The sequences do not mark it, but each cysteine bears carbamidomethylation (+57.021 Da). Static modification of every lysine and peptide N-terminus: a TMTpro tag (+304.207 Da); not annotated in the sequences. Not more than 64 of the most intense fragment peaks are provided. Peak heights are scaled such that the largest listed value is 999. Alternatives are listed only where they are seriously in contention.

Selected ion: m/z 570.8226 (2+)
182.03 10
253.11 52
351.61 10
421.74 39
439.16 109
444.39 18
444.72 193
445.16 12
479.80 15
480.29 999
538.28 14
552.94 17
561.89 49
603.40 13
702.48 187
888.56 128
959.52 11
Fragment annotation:
y1+	182.03
y2+	253.11
y3+	439.16
b3+	603.40
b4+	702.48
b5+	888.56
b6+	959.52
precursor-H2O++	561.89
Rank 1: NIAVWAY (99%)
Monoisotopic mass: 1139.6300 Da | Explained intensity: 30% | Measured neutral mass: 1139.631 Da | Cleavage: one end was not made by the enzyme

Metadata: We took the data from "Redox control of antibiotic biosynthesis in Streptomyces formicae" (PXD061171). The sample under study is from Streptomyces formicae. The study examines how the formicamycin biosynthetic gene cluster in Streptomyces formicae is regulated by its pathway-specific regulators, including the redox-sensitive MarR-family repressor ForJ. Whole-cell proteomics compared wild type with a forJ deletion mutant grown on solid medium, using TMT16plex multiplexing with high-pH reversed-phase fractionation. Conditions of this sample: material: whole-cell biomass; medium: SFM agar; time: 5 days growth. Digestion of the proteins employed trypsin. Instrument = Orbitrap Eclipse; fragmentation = CID. Fragment masses are of low resolution, good to about 0.5 m/z.